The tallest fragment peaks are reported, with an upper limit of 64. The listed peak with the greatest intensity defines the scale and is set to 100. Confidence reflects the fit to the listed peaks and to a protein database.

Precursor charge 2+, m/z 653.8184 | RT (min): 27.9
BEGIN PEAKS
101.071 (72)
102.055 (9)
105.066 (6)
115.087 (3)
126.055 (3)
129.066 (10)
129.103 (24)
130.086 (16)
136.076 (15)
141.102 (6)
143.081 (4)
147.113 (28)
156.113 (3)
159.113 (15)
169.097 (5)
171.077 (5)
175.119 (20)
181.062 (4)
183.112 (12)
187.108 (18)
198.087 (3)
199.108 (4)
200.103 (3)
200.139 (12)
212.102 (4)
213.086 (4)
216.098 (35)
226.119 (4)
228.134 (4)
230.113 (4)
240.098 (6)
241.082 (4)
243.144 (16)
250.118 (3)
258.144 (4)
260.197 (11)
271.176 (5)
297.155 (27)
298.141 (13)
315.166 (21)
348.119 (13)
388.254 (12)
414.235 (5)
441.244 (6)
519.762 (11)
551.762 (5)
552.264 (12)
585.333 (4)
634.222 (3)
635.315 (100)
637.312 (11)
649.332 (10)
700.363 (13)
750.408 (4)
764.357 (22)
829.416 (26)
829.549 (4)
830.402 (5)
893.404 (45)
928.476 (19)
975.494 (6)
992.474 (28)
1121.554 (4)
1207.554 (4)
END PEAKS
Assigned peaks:
  101.071 immonium Q
  102.055 immonium E
  129.103 y(1)-H2O
  130.086 y(1)-NH3
  147.113 y(1)
  159.113 a(2)
  169.097 b(2)-H2O
  187.108 b(2)
  260.197 y(2)
  297.155 b(3)-H2O
  298.141 b(3)-NH3
  315.166 b(3)
  388.254 y(4)
  414.235 b(4)
  551.762 y(10)-H2O++
  552.264 y(10)-NH3++
  585.333 y(6)-CH4SO
  649.332 y(6)
  700.363 y(7)-CH4SO
  764.357 y(7)
  893.404 y(8)
  928.476 y(9)-CH4SO
  992.474 y(9)
  1207.554 y(11)
Possible peptides:
  VSQVEDNM[Oxidation]GALK | 0.99
Modifications: oxidation on M8 | Bond coverage: 9 of 11 | From protein: NADP-dependent oxidoreductase domain-containing protein (D9Q98_007364, A0A9D4TLE2) | Protein's organism: Chlorella vulgaris | Measured neutral mass: 1305.622 Da

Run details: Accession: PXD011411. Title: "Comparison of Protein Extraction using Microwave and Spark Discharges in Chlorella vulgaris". The specimen is from Chlorella vulgaris. Conditions of this sample: material: whole cells; treatment: spark discharge; extract: pellet; time: directly processed. The digest was prepared with trypsin. The instrument was Q Exactive, and the fragmentation method was HCD.